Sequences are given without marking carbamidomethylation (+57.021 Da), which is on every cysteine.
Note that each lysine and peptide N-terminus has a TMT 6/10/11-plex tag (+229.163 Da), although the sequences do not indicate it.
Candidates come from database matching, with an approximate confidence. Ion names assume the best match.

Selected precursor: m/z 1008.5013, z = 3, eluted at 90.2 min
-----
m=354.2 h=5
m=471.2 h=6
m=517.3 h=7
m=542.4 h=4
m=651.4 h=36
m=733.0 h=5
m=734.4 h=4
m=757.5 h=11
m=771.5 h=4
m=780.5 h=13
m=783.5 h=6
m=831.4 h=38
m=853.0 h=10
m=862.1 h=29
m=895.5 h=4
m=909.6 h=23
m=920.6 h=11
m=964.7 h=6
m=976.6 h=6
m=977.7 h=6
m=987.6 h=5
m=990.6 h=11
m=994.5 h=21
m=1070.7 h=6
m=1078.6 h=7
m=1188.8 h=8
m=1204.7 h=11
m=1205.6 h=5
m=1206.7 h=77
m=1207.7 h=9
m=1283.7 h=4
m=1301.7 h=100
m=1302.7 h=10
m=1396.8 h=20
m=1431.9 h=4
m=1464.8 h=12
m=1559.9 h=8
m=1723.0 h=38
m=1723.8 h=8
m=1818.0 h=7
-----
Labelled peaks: y6 (734.4), y7 +P (831.4), y8 +Y (994.5), y10 +PI (1204.7), y11 +P (1301.7), y11++ (651.4), y12 +Y (1464.8), y12++ (733.0), y15 +PQQ (1818.0), y15++ (909.6), b3 +VVN (542.4), b5 +SQ (757.5), b6 +Y (920.6), b7 +G (977.7), b8 +T (1078.6), b9 +Q (1206.7), b11 +PQ (1431.9), b12 +Q (1559.9), b12++ (780.5), b13 +Y (1723.0), b13++ (862.1), b22++ (1396.8), y8-H2O (976.6), y11-H2O (1283.7), y16-H2O++ (964.7), b9-H2O (1188.8), b12-H2O++ (771.5), b13-H2O++ (853.0), y10 13C (1205.6), b9 13C (1207.7), y11 13C (1302.7), b13 13C (1723.8)
Interpretation: VVNSQYGTQPQQYPPIYPSHYDGR
Confidence: near certain
Modified residues: only the fixed ones
Chemical formula: C134[13C]4H200N35[15N]O41
Intensity explained: 92%
Cleavages seen: 14 of 23
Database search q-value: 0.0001
Protein: Roquin-1 (RC3H1, Q5TC82)
Species: Homo sapiens
Observed mass: 3022.482 Da
Order not fixed by the main ion series: V1-N3, S4-Q5, P10-Q11, P15-I16, S19-D22, G23-R24

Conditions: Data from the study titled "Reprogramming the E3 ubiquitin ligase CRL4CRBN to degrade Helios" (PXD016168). The sample derives from Homo sapiens. The sample: run type: fraction series; strain: Jurkat; material: cells; health: T-cell acute lymphoblastic leukemia cell line; time: 4 hours; tmt channels: vehicle (DMSO) x3, ALV1 1 µM, ALV2 1 µM; fraction: 17. Peptides were generated by digestion with trypsin. Precursors were fragmented using CID; instrument: Orbitrap Fusion Lumos. Expect fragment mass errors of up to 0.5 m/z.